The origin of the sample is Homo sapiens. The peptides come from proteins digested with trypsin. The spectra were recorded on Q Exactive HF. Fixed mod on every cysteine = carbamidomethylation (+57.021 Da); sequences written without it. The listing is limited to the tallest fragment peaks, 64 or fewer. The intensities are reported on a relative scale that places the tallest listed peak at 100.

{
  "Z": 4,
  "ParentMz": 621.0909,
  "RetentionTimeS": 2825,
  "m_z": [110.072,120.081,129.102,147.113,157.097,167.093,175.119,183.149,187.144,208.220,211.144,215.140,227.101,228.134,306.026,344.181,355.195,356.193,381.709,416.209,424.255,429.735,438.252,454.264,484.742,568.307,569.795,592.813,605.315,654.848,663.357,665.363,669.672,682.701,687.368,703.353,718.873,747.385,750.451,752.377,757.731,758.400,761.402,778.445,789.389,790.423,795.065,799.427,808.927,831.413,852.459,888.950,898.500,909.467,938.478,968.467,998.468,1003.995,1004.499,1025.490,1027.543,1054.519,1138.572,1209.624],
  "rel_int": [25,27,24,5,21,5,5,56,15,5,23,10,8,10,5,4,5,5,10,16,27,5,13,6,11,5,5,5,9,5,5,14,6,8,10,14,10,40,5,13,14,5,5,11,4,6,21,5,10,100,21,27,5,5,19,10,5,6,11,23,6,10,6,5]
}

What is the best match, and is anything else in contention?
LPPEKVNPLGGAVALGHPLGCTGAR 99%

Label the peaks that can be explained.
Imm-H at 110.072; y1 at 175.119; a2 at 183.149; b2 at 211.144; PE internal at 227.101; LGG internal at 228.134; PEK internal at 355.195; y8^2 at 416.209; VNPL internal at 424.255; b8-NH3^2 at 429.735; b8^2 at 438.252; PEKV internal at 454.264; y9^2 at 484.742; PEKVN internal at 568.307; y11^2 at 569.795; y12^2 at 605.315; y13^2 at 654.848; PPEKVN internal at 665.363; y15^2 at 718.873; y16^2 at 747.385; a7 at 750.451; y23^3 at 757.731; b7 at 778.445; y8 at 831.413; y18^2 at 852.459; y19^2 at 909.467; y9 at 968.467; y10 at 1025.490; y11 at 1138.572; y12 at 1209.624

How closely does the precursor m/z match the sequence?
The calculated m/z comes out at 621.0903, for an error of +0.9 ppm.

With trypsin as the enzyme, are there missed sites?
The enzyme failed to cut after K5, giving a count of 1.

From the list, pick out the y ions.
y1, y8, y9, y10, y11, y12, y13, y15, y16, y18, y19 and y23.

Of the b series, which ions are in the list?
b2, b7 and b8.